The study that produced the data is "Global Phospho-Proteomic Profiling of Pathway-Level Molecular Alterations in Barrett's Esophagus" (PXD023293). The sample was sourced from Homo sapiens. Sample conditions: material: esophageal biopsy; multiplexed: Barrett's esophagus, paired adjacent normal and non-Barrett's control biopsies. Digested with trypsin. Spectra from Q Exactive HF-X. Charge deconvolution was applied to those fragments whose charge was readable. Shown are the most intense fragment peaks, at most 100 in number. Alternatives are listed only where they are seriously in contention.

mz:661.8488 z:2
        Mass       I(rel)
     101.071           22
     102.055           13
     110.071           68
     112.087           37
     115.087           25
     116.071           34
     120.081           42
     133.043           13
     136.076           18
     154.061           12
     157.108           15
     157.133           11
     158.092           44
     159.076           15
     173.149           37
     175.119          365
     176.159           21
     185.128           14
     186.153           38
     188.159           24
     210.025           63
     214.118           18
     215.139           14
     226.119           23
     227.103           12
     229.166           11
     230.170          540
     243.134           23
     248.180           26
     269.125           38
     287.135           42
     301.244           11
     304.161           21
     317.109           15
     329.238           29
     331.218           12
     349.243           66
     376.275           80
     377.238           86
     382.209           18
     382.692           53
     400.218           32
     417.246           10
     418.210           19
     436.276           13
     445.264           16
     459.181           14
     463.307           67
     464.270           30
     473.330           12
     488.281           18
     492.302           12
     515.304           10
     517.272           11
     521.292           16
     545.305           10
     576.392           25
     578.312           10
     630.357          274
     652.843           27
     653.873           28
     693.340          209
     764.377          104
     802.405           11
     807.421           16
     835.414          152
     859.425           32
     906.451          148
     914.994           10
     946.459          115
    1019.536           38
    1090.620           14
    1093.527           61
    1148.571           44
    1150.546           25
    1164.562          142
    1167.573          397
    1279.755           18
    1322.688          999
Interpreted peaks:
175.119,y1
304.161,y2
417.246,y3
488.281,y4
630.357,y6
802.405,y8
859.425,y9
946.459,y10
377.238,b1
464.270,b2
521.292,b3
578.312,b4
693.340,b5
764.377,b6
835.414,b7
906.451,b8
1019.536,b9
1148.571,b10
157.108,y1-H2O
158.092,y1-NH3
287.135,y2-NH3
400.218,y3-NH3
349.243,a1
436.276,a2
807.421,a7
652.843,precursor-H2O++
1322.688,precursor
214.118,int AAA
317.109,int SGGD
102.055,imm. E
112.087,imm. R-NH3
120.081,imm. F
230.170,whole tag
Candidates:
* [+229.1629]-FSGGDAAALER	99%
Modified residues: a TMT 6/10/11-plex tag on the N-terminus
Protein's organism: Homo sapiens
Peptide ends: one end was not made by the enzyme
Residues the ladder does not order: none